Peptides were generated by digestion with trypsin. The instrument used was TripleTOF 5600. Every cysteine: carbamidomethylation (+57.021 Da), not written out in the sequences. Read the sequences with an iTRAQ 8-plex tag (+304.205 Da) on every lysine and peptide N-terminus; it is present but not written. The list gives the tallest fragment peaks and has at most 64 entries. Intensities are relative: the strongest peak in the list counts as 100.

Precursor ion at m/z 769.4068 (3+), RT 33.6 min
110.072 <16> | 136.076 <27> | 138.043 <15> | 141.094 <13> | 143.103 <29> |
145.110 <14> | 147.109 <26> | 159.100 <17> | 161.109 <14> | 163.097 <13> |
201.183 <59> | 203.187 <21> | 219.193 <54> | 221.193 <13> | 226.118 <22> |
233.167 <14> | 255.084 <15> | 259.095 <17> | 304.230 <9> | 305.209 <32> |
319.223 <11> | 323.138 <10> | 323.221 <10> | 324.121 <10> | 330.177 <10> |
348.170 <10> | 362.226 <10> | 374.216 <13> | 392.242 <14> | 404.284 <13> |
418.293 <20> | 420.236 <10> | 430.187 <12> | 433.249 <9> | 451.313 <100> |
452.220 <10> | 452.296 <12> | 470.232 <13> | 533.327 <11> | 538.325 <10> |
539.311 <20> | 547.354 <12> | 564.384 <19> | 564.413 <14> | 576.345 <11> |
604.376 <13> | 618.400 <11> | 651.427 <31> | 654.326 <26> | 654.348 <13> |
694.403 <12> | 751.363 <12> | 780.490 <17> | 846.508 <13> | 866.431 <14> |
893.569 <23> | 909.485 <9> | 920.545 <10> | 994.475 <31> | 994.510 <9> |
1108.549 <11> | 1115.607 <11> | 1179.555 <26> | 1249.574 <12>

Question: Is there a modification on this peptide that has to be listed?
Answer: No modifications to list.

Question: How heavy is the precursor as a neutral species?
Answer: It comes to 2305.199 Da, via (m/z − 1.00728) × 3.

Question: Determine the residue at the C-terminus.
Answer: Lysine, symbol K.

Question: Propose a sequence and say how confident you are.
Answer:
#1 SFDDPQNASFLESIK: 99%

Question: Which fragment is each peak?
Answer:
305.209 intact tag
392.242 b1
451.313 y1
539.311 b2
564.413 y2
651.427 y3
654.348 b3
751.363 b4-H2O
780.490 y4
866.431 b5
893.569 y5
994.475 b6
1179.555 b8
1249.574 b9-NH3

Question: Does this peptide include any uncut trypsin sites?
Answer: Missed cleavages: none.